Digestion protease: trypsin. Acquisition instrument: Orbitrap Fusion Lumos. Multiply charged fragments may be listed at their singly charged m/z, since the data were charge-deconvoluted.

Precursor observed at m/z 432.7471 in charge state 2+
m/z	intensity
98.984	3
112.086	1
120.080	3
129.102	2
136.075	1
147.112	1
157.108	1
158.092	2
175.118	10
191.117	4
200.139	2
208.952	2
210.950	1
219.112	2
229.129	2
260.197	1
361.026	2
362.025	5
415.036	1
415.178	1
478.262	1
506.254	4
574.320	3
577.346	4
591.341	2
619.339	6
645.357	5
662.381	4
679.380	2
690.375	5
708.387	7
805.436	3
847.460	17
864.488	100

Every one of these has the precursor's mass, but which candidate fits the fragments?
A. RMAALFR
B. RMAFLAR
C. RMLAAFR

B, RMAFLAR. Matched fragment ions of the b and y series: 4 for A, 6 for B and 4 for C.

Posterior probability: 0.99
Marked peaks:
Imm-R-NH3 112.09
Imm-F 120.08
y1-H2O 157.11
y1-NH3 158.09
y1 175.12
y2-NH3 229.13
a4 478.26
b4 506.25
y5 577.35
a5 591.34
b5 619.34
a6 662.38
b6 690.38
y6 708.39
precursor 864.49